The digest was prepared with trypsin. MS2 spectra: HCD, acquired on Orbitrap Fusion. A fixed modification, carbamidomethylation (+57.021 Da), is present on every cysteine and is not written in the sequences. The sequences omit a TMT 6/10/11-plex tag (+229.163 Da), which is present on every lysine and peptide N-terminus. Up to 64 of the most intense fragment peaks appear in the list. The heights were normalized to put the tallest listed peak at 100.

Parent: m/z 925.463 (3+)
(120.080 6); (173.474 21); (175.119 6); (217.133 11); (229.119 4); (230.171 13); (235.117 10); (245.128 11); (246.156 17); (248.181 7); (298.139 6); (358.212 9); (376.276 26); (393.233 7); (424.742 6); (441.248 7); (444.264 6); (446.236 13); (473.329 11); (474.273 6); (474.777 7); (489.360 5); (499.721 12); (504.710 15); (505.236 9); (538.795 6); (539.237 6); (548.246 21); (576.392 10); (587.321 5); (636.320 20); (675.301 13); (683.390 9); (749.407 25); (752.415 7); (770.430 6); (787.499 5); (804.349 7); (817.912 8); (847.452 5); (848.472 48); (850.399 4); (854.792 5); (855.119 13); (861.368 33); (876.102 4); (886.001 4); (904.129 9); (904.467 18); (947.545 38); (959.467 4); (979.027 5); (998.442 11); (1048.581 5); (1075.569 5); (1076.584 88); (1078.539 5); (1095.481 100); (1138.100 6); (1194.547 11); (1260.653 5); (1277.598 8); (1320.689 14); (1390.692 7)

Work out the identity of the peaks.
120.080 is F immonium, 175.119 is y1, 217.133 is internal PF-CO, 229.119 is internal DL, 230.171 is whole tag, 235.117 is internal PH, 245.128 is internal PF, 246.156 is y2, 358.212 is internal PFL, 393.233 is b1, 446.236 is y4, 499.721 is y10++, 539.237 is y11-H2O++, 548.246 is y11++, 636.320 is b3, 675.301 is y7, 749.407 is b4, 804.349 is y8, 848.472 is b5, 861.368 is y9, 904.129 is prec-CH4SO+++, 904.467 is prec-CH4SO+++ 13C, 947.545 is b6, 998.442 is y10, 1076.584 is b7, 1095.481 is y11, 1194.547 is y12, 1320.689 is b9

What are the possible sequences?
YQDLVVEPFLM(ox)VPHGEGGDAEAR (prob. 99%)

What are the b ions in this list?
b1, b3, b4, b5, b6, b7 and b9.

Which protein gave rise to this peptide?
SAP domain-containing protein (CHLRE_15g635650v5, A0A0M5MUP5), residues 2046 to 2068.

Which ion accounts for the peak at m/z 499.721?
The peak at m/z 499.721 comes from y10++, that is, the last 10 residues (HGEGGDAEAR), charge 2+.